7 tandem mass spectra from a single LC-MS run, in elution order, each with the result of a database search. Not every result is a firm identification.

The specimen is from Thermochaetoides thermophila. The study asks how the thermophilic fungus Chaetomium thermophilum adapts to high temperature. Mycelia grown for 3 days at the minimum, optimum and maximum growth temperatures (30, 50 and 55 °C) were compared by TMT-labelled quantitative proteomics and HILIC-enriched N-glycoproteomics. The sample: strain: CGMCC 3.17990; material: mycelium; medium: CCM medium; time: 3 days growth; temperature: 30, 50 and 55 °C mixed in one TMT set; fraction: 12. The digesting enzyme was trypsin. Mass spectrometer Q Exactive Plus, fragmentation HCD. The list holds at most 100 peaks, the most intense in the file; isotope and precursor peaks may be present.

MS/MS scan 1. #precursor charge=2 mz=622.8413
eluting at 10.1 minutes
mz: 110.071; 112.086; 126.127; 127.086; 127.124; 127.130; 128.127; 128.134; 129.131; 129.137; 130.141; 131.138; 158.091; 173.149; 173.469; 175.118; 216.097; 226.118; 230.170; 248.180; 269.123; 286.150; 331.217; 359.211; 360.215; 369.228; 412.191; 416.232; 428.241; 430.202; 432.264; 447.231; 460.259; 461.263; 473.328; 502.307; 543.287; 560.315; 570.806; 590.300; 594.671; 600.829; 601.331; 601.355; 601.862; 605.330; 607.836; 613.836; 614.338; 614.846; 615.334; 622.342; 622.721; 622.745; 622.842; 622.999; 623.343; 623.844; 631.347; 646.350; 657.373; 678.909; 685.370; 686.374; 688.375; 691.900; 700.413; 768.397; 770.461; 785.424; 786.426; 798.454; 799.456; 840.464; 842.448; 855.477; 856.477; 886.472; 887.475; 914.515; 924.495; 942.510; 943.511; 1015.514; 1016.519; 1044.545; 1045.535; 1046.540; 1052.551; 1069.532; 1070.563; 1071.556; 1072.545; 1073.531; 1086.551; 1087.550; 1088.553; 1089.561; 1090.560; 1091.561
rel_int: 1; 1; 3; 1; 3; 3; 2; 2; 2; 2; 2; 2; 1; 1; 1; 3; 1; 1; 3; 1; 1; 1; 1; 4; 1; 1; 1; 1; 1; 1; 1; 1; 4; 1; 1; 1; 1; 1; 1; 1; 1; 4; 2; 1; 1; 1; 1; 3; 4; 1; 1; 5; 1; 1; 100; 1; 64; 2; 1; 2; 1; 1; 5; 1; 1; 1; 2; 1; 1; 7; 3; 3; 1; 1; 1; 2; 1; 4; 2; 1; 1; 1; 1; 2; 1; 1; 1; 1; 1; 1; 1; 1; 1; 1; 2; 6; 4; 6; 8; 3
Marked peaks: y1 = 175.118 | y4 = 447.231 | y5 = 560.315 | y6 = 631.347 | y7 = 688.375 | y8 = 785.424 | y9 = 886.472 | b1 = 359.211 | b2 = 460.259 | b4 = 614.338 | b5 = 685.370 | b6 = 798.454 | b7 = 855.477 | b8 = 942.510 | b9 = 1070.563 | y1-NH3 = 158.091 | y2-NH3 = 286.150 | y4-NH3 = 430.202 | y5-NH3 = 543.287 | y8-NH3 = 768.397 | b8-H2O = 924.495 | b9-H2O = 1052.551 | a1 = 331.217 | a2 = 432.264 | a5 = 657.373 | a6 = 770.461 | a8 = 914.515 | precursor-H2O++ = 613.836 | precursor++ = 622.842 | int(SQ) = 216.097 | int(PGA) = 226.118 | immonium R-NH3 = 112.086 | whole tag = 230.170 | reporter = 126.127 | reporter = 127.124 | reporter = 127.130 | reporter = 128.127 | reporter = 128.134 | reporter = 129.131 | reporter = 129.137 | reporter = 130.141 | reporter = 131.138 | b1 isotope = 360.215 | b2 isotope = 461.263 | precursor++ isotope = 623.343 | precursor++ 2nd isotope = 623.844 | b5 isotope = 686.374 | y8 isotope = 786.426 | b6 isotope = 799.456 | b7 isotope = 856.477 | y9 isotope = 887.475 | b8 isotope = 943.511
Candidates, best first:
#1 (+229.16)-ETPGAIGSQR | 0.99
Theoretical neutral mass: 1243.6724 Da
Error: -3.5 ppm
Bonds covered: 9 of 9
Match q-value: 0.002
From protein: Uncharacterized protein (CTHT_0007650, G0RYR7)
Residues: 560-569

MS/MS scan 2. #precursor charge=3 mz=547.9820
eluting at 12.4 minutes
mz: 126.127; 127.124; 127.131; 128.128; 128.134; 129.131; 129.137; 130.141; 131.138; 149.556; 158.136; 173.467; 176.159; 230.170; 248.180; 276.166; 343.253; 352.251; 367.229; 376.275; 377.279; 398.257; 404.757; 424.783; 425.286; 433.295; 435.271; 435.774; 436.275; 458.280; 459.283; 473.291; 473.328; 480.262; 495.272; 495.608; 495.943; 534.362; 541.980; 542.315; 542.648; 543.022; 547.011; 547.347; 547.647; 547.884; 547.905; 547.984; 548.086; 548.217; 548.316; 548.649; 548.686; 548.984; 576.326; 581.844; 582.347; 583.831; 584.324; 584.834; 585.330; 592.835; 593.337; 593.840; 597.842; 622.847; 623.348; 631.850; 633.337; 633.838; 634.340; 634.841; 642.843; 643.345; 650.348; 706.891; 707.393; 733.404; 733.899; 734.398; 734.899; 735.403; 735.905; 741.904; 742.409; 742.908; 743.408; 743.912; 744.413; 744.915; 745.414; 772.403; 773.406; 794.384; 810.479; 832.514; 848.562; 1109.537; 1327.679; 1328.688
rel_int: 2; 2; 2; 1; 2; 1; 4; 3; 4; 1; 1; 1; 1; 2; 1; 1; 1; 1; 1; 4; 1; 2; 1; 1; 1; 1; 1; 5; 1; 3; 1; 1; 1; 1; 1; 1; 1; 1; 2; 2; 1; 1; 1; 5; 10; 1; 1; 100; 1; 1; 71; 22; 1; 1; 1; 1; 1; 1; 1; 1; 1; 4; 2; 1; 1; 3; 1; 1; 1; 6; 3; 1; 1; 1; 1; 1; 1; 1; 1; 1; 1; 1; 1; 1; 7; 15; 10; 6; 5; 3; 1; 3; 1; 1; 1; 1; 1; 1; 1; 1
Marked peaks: y1 = 376.275 | y3 = 848.562 | y3++ = 424.783 | y6++ = 592.835 | y7++ = 650.348 | b1 = 343.253 | b2 = 458.280 | b5 = 794.384 | b6++ = 576.326 | b7++ = 633.838 | y2-H2O = 473.291 | y6-H2O++ = 583.831 | y6-NH3++ = 584.324 | precursor-H2O+++ = 541.980 | precursor+++ = 547.984 | whole tag = 230.170 | reporter = 126.127 | reporter = 127.124 | reporter = 127.131 | reporter = 128.128 | reporter = 128.134 | reporter = 129.131 | reporter = 129.137 | reporter = 130.141 | reporter = 131.138 | y1 isotope = 377.279 | y3++ isotope = 425.286 | b2 isotope = 459.283 | precursor-H2O+++ isotope = 542.315 | precursor-H2O+++ 2nd isotope = 542.648 | precursor+++ isotope = 548.316 | precursor+++ 2nd isotope = 548.649 | precursor+++ 3rd isotope = 548.984 | y6++ isotope = 593.337 | y6++ 2nd isotope = 593.840 | b7++ isotope = 634.340 | b7++ 2nd isotope = 634.841
Candidates, best first:
#1 (+229.16)-LDQADK(+229.16)DK(+229.16) + a sodium ion in place of a proton (+21.982 Da) (site open) | 0.90
From protein: Heat shock protein 70-like protein (CTHT_0007430, G0RYP6)
Residues: 561-568

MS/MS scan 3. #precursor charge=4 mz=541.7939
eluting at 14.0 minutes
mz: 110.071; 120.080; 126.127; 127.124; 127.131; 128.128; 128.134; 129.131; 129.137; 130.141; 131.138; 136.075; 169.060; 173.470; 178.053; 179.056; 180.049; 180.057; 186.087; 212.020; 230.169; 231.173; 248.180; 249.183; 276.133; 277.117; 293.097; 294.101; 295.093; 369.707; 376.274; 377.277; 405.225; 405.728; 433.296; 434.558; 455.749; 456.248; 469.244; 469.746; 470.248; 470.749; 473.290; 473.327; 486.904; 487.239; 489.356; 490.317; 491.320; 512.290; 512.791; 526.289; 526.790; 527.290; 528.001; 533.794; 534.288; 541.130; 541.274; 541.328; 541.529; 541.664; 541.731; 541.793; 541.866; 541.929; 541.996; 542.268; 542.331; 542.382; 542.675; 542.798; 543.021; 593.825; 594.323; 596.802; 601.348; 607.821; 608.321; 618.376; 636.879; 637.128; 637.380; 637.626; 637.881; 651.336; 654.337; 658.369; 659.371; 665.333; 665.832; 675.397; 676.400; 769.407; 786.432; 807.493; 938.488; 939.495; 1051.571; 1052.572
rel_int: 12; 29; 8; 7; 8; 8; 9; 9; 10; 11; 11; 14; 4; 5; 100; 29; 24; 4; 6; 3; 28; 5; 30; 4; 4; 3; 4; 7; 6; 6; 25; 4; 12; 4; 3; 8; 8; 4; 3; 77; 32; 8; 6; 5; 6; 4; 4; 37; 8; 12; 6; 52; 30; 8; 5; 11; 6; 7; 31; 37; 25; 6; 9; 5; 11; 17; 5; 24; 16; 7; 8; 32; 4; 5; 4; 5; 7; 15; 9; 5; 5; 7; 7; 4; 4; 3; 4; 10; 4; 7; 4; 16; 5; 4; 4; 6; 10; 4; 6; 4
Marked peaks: y1 = 376.274 | y2 = 490.317 | y3 = 618.376 | y4 = 675.397 | b4++ = 369.707 | b5++ = 405.225 | b6 = 938.488 | b6++ = 469.746 | b7 = 1051.571 | b7++ = 526.289 | b8++ = 607.821 | y2-NH3 = 473.290 | y3-NH3 = 601.348 | y4-NH3 = 658.369 | y5-NH3 = 786.432 | precursor++++ = 541.793 | int(NA) = 186.087 | int(FQ) = 276.133 | immonium H = 110.071 | immonium F = 120.080 | immonium Y = 136.075 | whole tag = 230.169 | reporter = 126.127 | reporter = 127.124 | reporter = 127.131 | reporter = 128.128 | reporter = 128.134 | reporter = 129.131 | reporter = 129.137 | reporter = 130.141 | reporter = 131.138 | whole tag isotope = 231.173 | y1 isotope = 377.277 | b5++ isotope = 405.728 | b6++ isotope = 470.248 | b6++ 2nd isotope = 470.749 | y2 isotope = 491.320 | b7++ isotope = 526.790 | b7++ 2nd isotope = 527.290 | b8++ isotope = 608.321 | y4-NH3 isotope = 659.371 | y4 isotope = 676.400 | b6 isotope = 939.495 | b7 isotope = 1052.572
Candidates, best first:
#1 (+229.16)-LSH(+57.02)NAEIYFQGQNK(+229.16) | 0.70

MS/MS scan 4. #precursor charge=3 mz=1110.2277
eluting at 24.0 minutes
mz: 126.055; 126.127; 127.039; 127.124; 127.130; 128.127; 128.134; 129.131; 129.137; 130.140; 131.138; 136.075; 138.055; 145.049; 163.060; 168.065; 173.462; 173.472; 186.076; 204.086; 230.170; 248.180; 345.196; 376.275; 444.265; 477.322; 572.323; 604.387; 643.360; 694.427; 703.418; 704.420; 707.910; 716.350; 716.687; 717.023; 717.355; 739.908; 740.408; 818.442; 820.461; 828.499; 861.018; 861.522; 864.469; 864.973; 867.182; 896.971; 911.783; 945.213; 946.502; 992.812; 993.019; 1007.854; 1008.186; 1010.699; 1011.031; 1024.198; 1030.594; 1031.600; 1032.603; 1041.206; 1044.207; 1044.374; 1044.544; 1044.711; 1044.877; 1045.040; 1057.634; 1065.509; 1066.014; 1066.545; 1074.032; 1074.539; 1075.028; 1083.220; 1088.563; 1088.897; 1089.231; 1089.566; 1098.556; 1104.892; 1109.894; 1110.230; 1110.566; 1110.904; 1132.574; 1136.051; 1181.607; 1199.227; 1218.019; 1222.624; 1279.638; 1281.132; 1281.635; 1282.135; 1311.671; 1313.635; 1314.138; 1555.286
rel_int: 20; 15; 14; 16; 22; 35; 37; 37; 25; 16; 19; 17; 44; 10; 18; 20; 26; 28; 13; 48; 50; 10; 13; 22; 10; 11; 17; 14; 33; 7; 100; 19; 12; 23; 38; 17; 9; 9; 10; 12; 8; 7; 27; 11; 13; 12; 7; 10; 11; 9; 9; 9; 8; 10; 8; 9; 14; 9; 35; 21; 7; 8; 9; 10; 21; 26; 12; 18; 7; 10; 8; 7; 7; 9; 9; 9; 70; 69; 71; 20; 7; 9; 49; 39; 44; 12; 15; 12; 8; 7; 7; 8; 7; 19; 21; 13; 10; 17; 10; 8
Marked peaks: y1 = 376.275 | y2 = 477.322 | y4 = 703.418 | y5 = 818.442 | y6 = 946.502 | y7 = 1132.574 | y8 = 1279.638 | b1 = 345.196 | b2 = 444.265 | b3 = 572.323 | b4 = 643.360 | b5 = 740.408 | b9++ = 739.908 | b15++ = 1098.556 | precursor-CH4SO+++ = 1088.563 | precursor+++ = 1109.894 | immonium Y = 136.075 | whole tag = 230.170 | reporter = 126.127 | reporter = 127.124 | reporter = 127.130 | reporter = 128.127 | reporter = 128.134 | reporter = 129.131 | reporter = 129.137 | reporter = 130.140 | reporter = 131.138 | y4 isotope = 704.420 | precursor-CH4SO+++ isotope = 1088.897 | precursor-CH4SO+++ 2nd isotope = 1089.231 | precursor-CH4SO+++ 3rd isotope = 1089.566 | precursor+++ isotope = 1110.230 | precursor+++ 2nd isotope = 1110.566 | precursor+++ 3rd isotope = 1110.904
Candidates, best first:
#1 (+229.16)-DVQAPAM(+15.99)YK(+229.16)PTDEQFWQDPETK(+229.16) at M+1 | 0.98
Theoretical neutral mass: 3326.6738 Da
Bonds covered: 13 of 21
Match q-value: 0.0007
From protein: Serine/threonine-protein phosphatase (CTHT_0067500, G0SGT5)
Residues: 58-79

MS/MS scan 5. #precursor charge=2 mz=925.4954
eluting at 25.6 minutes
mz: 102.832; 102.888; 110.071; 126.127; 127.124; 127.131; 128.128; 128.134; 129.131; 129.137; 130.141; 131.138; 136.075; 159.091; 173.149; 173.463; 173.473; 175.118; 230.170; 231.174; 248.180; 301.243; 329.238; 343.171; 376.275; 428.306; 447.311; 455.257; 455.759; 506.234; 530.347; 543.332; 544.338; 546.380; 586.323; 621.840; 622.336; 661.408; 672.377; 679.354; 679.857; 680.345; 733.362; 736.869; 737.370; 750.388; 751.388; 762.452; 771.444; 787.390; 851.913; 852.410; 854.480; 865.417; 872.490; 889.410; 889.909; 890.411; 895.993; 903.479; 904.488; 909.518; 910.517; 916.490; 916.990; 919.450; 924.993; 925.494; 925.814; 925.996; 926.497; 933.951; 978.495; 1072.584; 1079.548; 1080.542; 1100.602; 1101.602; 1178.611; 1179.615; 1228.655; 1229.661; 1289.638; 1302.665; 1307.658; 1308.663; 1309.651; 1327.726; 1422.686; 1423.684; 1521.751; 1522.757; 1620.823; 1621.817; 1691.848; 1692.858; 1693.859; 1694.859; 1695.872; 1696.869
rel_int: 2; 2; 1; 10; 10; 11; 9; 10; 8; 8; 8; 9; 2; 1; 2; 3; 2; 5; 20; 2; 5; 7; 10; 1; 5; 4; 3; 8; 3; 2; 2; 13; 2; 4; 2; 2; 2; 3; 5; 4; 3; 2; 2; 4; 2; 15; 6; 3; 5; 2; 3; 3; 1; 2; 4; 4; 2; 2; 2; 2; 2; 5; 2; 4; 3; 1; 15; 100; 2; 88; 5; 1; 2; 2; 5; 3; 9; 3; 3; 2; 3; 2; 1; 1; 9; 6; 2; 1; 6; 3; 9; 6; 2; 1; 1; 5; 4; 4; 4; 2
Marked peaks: y1 = 175.118 | y7 = 750.388 | y8 = 865.417 | y9 = 978.495 | y10 = 1079.548 | y11 = 1178.611 | y12 = 1307.658 | y13 = 1422.686 | y14 = 1521.751 | b1 = 329.238 | b2 = 428.306 | b3 = 543.332 | b4 = 672.377 | b5 = 771.444 | b6 = 872.490 | b8 = 1100.602 | b9 = 1228.655 | b10 = 1327.726 | y4-NH3 = 343.171 | y5-NH3 = 506.234 | y7-NH3 = 733.362 | y12-H2O = 1289.638 | b6-H2O = 854.480 | a1 = 301.243 | precursor-H2O++ = 916.490 | precursor++ = 925.494 | immonium Y = 136.075 | whole tag = 230.170 | reporter = 126.127 | reporter = 127.124 | reporter = 127.131 | reporter = 128.128 | reporter = 128.134 | reporter = 129.131 | reporter = 129.137 | reporter = 130.141 | reporter = 131.138 | whole tag isotope = 231.174 | b3 isotope = 544.338 | y7 isotope = 751.388 | precursor-H2O++ isotope = 916.990 | precursor++ isotope = 925.996 | precursor++ 2nd isotope = 926.497 | y10 isotope = 1080.542 | b8 isotope = 1101.602 | y11 isotope = 1179.615 | b9 isotope = 1229.661 | y12 isotope = 1308.663 | y13 isotope = 1423.684 | y14 isotope = 1522.757
Candidates, best first:
#1 (+229.16)-VVDQ(+0.98)VTLDQVYGGAR | 0.99
Theoretical neutral mass: 1848.9784 Da
Error: -1.2 ppm
Bonds covered: 11 of 14
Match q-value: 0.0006
From protein: Citrate synthase (CTHT_0008530, G0S029)
Residues: 68-82

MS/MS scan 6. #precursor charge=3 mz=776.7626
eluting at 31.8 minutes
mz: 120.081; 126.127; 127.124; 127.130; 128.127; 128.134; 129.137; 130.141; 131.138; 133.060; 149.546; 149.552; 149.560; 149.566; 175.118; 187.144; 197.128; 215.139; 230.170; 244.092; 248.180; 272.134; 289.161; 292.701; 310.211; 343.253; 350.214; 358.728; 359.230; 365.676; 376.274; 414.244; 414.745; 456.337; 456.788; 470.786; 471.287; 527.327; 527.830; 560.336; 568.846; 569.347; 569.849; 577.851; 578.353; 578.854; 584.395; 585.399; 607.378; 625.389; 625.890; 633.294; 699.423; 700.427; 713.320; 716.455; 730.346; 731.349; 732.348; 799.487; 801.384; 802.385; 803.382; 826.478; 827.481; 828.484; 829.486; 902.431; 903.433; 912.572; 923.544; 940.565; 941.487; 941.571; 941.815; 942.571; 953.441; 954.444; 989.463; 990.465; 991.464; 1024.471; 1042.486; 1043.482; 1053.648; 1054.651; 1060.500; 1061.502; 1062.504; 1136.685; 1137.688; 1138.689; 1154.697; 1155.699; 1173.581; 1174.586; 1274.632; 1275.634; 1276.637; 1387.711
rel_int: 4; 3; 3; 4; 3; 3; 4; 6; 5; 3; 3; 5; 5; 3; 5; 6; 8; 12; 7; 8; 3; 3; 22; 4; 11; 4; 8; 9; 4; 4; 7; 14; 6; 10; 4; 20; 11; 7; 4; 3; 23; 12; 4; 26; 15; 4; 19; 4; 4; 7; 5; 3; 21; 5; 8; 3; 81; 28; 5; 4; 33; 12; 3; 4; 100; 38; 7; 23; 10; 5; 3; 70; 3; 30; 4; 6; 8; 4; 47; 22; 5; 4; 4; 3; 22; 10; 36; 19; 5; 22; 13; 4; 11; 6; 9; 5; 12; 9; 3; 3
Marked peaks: y1 = 175.118 | y2 = 289.161 | y5 = 633.294 | y6 = 730.346 | y6++ = 365.676 | y7 = 801.384 | y8 = 902.431 | y9 = 989.463 | y10 = 1060.500 | y11 = 1173.581 | y12 = 1274.632 | y13 = 1387.711 | b1 = 343.253 | b2 = 456.337 | b3 = 584.395 | b4 = 699.423 | b5 = 827.481 | b6 = 940.565 | b7 = 1053.648 | b8 = 1154.697 | y2-NH3 = 272.134 | y6-NH3 = 713.320 | y10-H2O = 1042.486 | b6-NH3 = 923.544 | b8-H2O = 1136.685 | a5 = 799.487 | a6 = 912.572 | int(IT-CO) = 187.144 | int(IT-H2O) = 197.128 | int(IT) = 215.139 | int(QD) = 244.092 | whole tag = 230.170 | reporter = 126.127 | reporter = 127.124 | reporter = 127.130 | reporter = 128.127 | reporter = 128.134 | reporter = 129.137 | reporter = 130.141 | reporter = 131.138 | b3 isotope = 585.399 | b4 isotope = 700.427 | y6 isotope = 731.349 | y6 2nd isotope = 732.348 | y7 isotope = 802.385 | y7 2nd isotope = 803.382 | b5 isotope = 828.484 | b5 2nd isotope = 829.486 | y8 isotope = 903.433 | b6 isotope = 941.571 | b6 2nd isotope = 942.571 | y9 isotope = 990.465 | y9 2nd isotope = 991.464 | y10-H2O isotope = 1043.482 | b7 isotope = 1054.651 | y10 isotope = 1061.502 | y10 2nd isotope = 1062.504 | b8-H2O isotope = 1137.688 | b8-H2O 2nd isotope = 1138.689 | b8 isotope = 1155.699 | y11 isotope = 1174.586 | y12 isotope = 1275.634 | y12 2nd isotope = 1276.637
Candidates, best first:
#1 (+229.16)-LLQDQIITLASTAPTQDNR at M+1 | 0.99
Theoretical neutral mass: 2326.2695 Da
Bonds covered: 16 of 18
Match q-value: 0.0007
From protein: Ring finger-like protein (CTHT_0041320, G0SA81)
Residues: 43-61

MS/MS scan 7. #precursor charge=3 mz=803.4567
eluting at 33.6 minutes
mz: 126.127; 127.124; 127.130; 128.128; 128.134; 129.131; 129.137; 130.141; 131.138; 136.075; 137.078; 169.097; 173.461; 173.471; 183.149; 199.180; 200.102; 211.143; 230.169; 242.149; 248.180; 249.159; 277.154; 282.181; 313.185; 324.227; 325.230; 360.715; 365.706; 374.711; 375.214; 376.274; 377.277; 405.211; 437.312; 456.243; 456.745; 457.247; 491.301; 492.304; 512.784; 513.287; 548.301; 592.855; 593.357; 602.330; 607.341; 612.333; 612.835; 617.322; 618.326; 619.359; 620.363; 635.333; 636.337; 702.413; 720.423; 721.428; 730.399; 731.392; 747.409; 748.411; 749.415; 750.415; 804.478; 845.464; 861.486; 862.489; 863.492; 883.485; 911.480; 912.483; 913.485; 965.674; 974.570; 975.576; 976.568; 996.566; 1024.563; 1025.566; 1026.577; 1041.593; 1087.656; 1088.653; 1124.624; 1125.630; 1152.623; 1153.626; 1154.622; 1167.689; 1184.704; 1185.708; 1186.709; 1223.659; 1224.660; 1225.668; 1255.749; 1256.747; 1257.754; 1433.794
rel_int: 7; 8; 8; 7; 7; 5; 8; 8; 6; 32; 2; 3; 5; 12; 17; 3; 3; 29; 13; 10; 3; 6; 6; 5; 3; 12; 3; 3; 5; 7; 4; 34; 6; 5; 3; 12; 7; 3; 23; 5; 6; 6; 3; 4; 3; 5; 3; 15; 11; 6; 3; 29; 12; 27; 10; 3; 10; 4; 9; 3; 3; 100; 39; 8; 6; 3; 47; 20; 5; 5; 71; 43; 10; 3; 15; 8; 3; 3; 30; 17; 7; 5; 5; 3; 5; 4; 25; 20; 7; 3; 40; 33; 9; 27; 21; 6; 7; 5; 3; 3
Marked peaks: y1 = 376.274 | y2 = 491.301 | y3 = 619.359 | y5 = 861.486 | y6 = 974.570 | y7 = 1087.656 | y8 = 1184.704 | y8++ = 592.855 | y9 = 1255.749 | b3 = 548.301 | b4 = 635.333 | b5 = 748.411 | b6 = 911.480 | b7 = 1024.563 | b8 = 1152.623 | b9 = 1223.659 | b11 = 1433.794 | y3-NH3 = 602.330 | y8-NH3 = 1167.689 | b4-H2O = 617.322 | b5-NH3 = 731.392 | a4 = 607.341 | a5 = 720.423 | a6 = 883.485 | a7 = 996.566 | a8 = 1124.624 | int(AP) = 169.097 | int(PL-CO) = 183.149 | int(QA) = 200.102 | int(PL) = 211.143 | int(LQ) = 242.149 | int(IY-CO) = 249.159 | int(IY) = 277.154 | int(APL) = 282.181 | int(LQA) = 313.185 | int(PLI) = 324.227 | int(YLQ) = 405.211 | int(PLIL) = 437.312 | immonium Y = 136.075 | whole tag = 230.169 | reporter = 126.127 | reporter = 127.124 | reporter = 127.130 | reporter = 128.128 | reporter = 128.134 | reporter = 129.131 | reporter = 129.137 | reporter = 130.141 | reporter = 131.138 | immonium Y isotope = 137.078 | int(PLI) isotope = 325.230 | y1 isotope = 377.277 | y2 isotope = 492.304 | y8++ isotope = 593.357 | b4-H2O isotope = 618.326 | y3 isotope = 620.363 | b4 isotope = 636.337 | a5 isotope = 721.428 | b5 isotope = 749.415 | b5 2nd isotope = 750.415 | y5 isotope = 862.489 | y5 2nd isotope = 863.492 | b6 isotope = 912.483 | b6 2nd isotope = 913.485 | y6 isotope = 975.576 | b7 isotope = 1025.566 | b7 2nd isotope = 1026.577 | y7 isotope = 1088.653 | a8 isotope = 1125.630 | b8 isotope = 1153.626 | b8 2nd isotope = 1154.622 | y8 isotope = 1185.708 | y8 2nd isotope = 1186.709 | b9 isotope = 1224.660 | b9 2nd isotope = 1225.668 | y9 isotope = 1256.747 | y9 2nd isotope = 1257.754
Candidates, best first:
#1 (+229.16)-GFNSIYLQAPLILEQDK(+229.16) at M+1 | 0.99
Theoretical neutral mass: 2406.3564 Da
Bonds covered: 13 of 16
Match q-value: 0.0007
From protein: Hemerythrin-like domain-containing protein (CTHT_0055400, G0SC01)
Residues: 79-95